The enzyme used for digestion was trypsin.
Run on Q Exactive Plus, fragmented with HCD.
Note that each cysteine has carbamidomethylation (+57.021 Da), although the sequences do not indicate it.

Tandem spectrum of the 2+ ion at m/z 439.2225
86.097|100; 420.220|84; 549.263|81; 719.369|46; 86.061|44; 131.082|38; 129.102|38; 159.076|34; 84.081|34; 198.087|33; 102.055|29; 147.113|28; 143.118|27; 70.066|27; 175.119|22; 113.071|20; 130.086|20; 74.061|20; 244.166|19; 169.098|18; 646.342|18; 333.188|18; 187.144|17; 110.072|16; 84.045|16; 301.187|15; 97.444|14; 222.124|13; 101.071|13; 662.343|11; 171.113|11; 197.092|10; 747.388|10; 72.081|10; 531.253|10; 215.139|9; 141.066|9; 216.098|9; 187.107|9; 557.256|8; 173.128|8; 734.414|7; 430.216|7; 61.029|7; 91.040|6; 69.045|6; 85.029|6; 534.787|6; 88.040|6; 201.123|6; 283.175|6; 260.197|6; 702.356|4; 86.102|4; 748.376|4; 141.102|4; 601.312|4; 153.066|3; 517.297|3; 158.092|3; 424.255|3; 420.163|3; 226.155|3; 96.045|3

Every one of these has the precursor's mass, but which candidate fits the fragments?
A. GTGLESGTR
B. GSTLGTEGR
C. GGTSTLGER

Selected: A, GTGLESGTR.

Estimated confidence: firm, 99%
Peak identities: imm. L/I 86.097, y4 420.220, y5 549.263, y7 719.369, a2 131.082, b2 159.076, b3-H2O 198.087, imm. E 102.055, int. GL-CO 143.118, y1 175.119, imm. T 74.061, y3 333.188, imm. E-H2O 84.045, y6 662.343, int. GL 171.113, y5-H2O 531.253, b2-H2O 141.066, b3 216.098, p-H2O(2+) 430.216, y1-NH3 158.092